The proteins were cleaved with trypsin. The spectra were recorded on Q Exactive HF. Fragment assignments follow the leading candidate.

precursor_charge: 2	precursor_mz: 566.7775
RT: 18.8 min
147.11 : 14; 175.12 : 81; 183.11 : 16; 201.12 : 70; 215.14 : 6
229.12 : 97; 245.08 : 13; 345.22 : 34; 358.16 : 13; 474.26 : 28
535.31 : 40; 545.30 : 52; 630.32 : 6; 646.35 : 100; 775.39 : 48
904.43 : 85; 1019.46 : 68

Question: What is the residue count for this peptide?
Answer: Peptide length = 10 residues.

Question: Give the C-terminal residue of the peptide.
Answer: Arginine (R).

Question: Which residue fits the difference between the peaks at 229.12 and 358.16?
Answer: That is a gap of 129.04, so it matches glutamate (E) (residue mass 129.04).

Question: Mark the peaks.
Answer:
- 175.12: y1
- 345.22: y3
- 474.26: y4
- 545.30: y5
- 646.35: y6
- 775.39: y7
- 904.43: y8
- 1019.46: y9
- 229.12: b2
- 358.16: b3
- 201.12: a2
- 245.08: internal-DE

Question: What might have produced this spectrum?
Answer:
* LDEETAEAVR | 99%

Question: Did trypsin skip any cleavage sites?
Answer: No missed cleavages.

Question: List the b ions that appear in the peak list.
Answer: b2 and b3.

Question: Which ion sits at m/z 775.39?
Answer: m/z 775.39 is due to y7, that is, the last 7 residues (ETAEAVR), charge 1+.

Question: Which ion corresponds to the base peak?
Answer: Peak at m/z 646.35, assigned y6: the last 6 residues (TAEAVR), charge 1+.